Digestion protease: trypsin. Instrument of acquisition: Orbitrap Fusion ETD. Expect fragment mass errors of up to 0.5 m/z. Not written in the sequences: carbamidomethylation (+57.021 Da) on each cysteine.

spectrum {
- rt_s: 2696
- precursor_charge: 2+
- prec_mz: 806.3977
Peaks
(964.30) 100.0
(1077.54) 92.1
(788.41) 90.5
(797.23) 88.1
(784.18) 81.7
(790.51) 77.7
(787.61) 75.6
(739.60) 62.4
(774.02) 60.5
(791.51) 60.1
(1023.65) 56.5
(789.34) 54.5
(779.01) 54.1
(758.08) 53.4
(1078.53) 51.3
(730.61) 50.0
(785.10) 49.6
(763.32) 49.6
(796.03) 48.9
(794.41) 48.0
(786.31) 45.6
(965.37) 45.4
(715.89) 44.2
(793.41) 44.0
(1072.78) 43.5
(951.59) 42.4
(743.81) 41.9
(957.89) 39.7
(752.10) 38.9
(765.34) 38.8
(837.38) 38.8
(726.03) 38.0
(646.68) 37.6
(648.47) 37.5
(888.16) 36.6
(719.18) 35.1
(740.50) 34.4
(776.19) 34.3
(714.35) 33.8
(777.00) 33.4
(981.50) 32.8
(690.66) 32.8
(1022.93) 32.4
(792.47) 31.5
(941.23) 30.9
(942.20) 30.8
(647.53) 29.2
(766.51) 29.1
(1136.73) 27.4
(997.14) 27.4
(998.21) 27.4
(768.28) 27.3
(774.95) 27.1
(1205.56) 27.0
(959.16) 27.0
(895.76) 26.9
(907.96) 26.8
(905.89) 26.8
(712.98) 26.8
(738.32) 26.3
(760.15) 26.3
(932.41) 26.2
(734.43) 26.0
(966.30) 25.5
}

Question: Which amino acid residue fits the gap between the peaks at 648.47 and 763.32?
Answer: Here the gap is 114.85, a match for aspartate (D) with its residue mass of 115.03.

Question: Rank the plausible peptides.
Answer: TFRDISEDLKSSVD [98%]

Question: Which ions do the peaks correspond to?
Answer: 648.47 is y6, 763.32 is y7, 964.30 is b8, 1077.54 is b9, 1205.56 is b10, 797.23 is parent-H2O²⁺, 965.37 is b8 isotope, 1078.53 is b9 isotope

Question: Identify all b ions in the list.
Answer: b8, b9 and b10.

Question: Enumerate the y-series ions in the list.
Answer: y6 and y7.